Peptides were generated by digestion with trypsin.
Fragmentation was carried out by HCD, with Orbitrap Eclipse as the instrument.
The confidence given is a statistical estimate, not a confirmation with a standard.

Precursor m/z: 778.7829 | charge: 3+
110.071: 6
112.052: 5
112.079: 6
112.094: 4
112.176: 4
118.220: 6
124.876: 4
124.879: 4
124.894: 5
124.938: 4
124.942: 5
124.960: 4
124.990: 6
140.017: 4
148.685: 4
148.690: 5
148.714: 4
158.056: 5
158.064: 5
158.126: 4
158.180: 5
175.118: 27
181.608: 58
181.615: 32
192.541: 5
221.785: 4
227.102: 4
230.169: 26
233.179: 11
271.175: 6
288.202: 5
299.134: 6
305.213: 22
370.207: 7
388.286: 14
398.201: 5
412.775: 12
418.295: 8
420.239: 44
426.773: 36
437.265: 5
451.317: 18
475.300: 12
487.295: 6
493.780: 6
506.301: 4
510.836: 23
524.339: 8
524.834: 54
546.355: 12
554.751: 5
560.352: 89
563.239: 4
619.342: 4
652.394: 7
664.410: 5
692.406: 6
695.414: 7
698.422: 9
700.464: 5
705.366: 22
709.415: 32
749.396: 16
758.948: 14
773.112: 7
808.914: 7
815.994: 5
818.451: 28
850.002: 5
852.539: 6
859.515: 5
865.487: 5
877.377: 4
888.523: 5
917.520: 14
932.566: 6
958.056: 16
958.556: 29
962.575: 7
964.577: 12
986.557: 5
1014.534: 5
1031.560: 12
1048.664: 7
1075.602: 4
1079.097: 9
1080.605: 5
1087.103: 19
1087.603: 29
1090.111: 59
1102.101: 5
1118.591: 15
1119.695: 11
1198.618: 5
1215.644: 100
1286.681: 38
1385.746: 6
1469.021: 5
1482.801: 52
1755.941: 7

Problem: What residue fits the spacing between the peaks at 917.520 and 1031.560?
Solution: The match is asparagine (N): gap 114.040, residue mass 114.043.

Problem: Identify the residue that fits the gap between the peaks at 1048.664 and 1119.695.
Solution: A residue mass of 71.037, that of alanine (A), matches the observed gap of 71.031.

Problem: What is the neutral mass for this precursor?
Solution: Neutral mass = 3 × (m/z − 1.00728) = 2333.327 Da.

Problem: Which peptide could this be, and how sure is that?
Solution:
1. [TMTpro]-DK[TMTpro]PVAPSNVLSMAQLR - confident

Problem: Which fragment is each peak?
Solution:
175.12 → y1
271.18 → y2-NH3
288.20 → y2
299.13 → internal-PSN
305.21 → intact tag
398.20 → internal-PSNV
420.24 → b1
426.77 → b2++
475.30 → b3++
487.30 → y4
524.83 → b4++
560.35 → b5++
652.39 → b7++
700.46 → internal-K[TMTpro]PVA
705.37 → y6
709.42 → b8++
758.95 → b9++
773.11 → p-NH3+++
818.45 → y7
850.00 → b11-H2O++
852.54 → b2
917.52 → y8
932.57 → b3-NH3
958.06 → y15++
958.56 → y15++ M+1
1014.53 → y9-NH3
1031.56 → y9
1048.66 → b4
1080.61 → b15++
1118.59 → y10
1119.70 → b5
1198.62 → y11-NH3
1215.64 → y11
1286.68 → y12
1385.75 → y13
1482.80 → y14

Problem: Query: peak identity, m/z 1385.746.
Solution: The m/z 1385.746 peak is y13, meaning the last 13 residues (VAPSNVLSMAQLR), charge 1+.

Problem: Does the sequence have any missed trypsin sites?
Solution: There are none.

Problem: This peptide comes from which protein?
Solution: DNA-directed RNA polymerase III subunit RPC5 (POLR3E, Q9NVU0), residues 259 to 274.